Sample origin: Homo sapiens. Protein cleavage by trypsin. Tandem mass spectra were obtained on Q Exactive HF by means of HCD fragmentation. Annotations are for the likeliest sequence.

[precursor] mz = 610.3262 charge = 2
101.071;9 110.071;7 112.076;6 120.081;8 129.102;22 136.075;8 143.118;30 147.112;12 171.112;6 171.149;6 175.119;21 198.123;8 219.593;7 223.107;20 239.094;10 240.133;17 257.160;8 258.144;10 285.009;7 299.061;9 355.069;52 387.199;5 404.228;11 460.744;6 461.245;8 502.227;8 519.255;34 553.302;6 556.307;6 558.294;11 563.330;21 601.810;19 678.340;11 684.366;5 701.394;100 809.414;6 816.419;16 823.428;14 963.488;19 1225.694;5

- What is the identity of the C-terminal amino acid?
  Arginine, written R.

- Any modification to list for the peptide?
  Yes, this peptide has methylation on K2.

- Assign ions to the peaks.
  [(101.07, "imm. Q"), (120.08, "imm. F"), (175.12, "y1"), (240.13, "b2-NH3"), (257.16, "b2"), (387.20, "b3-NH3"), (404.23, "b3"), (502.23, "b4-NH3"), (519.26, "b4"), (553.30, "y9++"), (601.81, "precursor-NH3++"), (684.37, "y6-NH3"), (701.39, "y6"), (816.42, "b7"), (963.49, "y8")]

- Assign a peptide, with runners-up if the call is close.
  NK[Methyl]FDPSLTQR
Est. probability: 0.90

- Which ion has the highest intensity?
  Ion y6 is the peak at m/z 701.394: the last 6 residues (PSLTQR), charge 1+.

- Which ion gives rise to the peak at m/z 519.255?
  That peak, m/z 519.255, is b4: the first 4 residues (NKFD), charge 1+.